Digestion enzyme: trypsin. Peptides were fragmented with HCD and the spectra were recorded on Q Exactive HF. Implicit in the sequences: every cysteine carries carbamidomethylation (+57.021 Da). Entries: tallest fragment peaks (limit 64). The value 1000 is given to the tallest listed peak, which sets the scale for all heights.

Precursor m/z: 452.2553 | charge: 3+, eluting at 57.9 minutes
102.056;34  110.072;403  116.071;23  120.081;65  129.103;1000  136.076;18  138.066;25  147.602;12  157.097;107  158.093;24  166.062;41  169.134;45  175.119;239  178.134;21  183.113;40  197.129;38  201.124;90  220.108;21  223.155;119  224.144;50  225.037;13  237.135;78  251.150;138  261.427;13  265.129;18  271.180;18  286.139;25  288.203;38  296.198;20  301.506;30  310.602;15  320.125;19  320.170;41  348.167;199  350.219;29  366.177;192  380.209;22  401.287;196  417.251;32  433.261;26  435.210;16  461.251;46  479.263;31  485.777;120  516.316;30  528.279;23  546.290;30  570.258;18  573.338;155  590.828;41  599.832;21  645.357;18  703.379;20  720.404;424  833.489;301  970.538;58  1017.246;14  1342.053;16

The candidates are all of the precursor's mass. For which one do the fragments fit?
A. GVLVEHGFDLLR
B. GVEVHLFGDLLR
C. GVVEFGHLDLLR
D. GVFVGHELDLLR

B, namely GVEVHLFGDLLR.

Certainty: 99%
Fragment ions: 102.056 (immonium E), 110.072 (immonium H), 120.081 (immonium F), 129.103 (a2), 157.097 (b2), 158.093 (y1-NH3), 175.119 (y1), 223.155 (internal HL-CO), 237.135 (internal VH), 251.150 (internal HL), 271.180 (y2-NH3), 286.139 (b3), 288.203 (y2), 320.125 (internal FGD), 348.167 (internal EVH-H2O), 350.219 (internal VHL), 366.177 (internal EVH), 401.287 (y3), 417.251 (y7^2), 479.263 (internal EVHL), 485.777 (y8^2), 516.316 (y4), 573.338 (y5), 590.828 (b11^2), 599.832 (y10^2), 703.379 (y6-NH3), 720.404 (y6), 833.489 (y7), 970.538 (y8)